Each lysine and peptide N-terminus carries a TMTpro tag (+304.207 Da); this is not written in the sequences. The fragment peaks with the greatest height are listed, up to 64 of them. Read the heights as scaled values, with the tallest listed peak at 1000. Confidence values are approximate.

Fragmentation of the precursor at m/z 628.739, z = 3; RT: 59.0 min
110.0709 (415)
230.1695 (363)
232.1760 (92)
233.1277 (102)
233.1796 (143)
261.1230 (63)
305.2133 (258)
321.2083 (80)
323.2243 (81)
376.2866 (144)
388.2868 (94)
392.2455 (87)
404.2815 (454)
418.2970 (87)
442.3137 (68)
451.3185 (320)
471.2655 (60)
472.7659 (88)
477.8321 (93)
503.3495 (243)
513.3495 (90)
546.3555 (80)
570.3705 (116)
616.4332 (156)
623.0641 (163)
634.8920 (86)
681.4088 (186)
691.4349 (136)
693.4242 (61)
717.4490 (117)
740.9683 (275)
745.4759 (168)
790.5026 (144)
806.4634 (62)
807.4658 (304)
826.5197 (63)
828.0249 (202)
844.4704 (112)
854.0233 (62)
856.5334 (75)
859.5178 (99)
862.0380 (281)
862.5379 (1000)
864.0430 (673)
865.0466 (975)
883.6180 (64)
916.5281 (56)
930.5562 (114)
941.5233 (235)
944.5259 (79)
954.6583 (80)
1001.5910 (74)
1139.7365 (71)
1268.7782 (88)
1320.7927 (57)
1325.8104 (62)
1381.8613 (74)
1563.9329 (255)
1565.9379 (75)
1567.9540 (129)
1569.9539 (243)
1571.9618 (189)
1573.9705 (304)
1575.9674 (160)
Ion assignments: 451.3185: y1 +K | 883.6180: y2 +K | 442.3137: y2++ | 954.6583: y3 +A | 477.8321: y3++ | 513.3495: y4++ +A | 1139.7365: y5 +N | 570.3705: y5++ | 1268.7782: y6 +E | 634.8920: y6++ | 1381.8613: y7 +L | 691.4349: y7++ | 740.9683: y8++ +V | 404.2815: b1 +V | 503.3495: b2 +V | 616.4332: b3 +L | 745.4759: b4 +E | 859.5178: b5 +N | 930.5562: b6 +A | 1001.5910: b7 +A | 717.4490: b8++ +K | 376.2866: a1 | 623.0641: precursor-NH3+++ | 305.2133: whole tag
Candidates:
1. VVLENAAKK [near certain, 99%]
Theoretical neutral mass: 1883.2026 Da; Explained intensity: 31%; Backbone bonds with an ion: 8 of 8; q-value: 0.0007; From protein: Exosome complex component 10 (EXOSC10, Q01780); Residues: 771-779; Precursor neutral mass: 1883.195 Da; Order taken from the database: none

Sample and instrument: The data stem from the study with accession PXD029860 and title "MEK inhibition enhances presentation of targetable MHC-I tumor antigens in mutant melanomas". In terms of species, the sample is from Homo sapiens. MHC-I peptide immunoprecipitation from melanoma cell lines treated with MEK inhibitors (binimetinib or trametinib), multiplexed quantitative LC-MS/MS on Orbitrap Q Exactive HF-X or Orbitrap Exploris 480. Sample conditions: strain: SK-MEL-28; material: melanoma cells. Protease for the digest: trypsin. These are HCD spectra acquired on Orbitrap Exploris 480.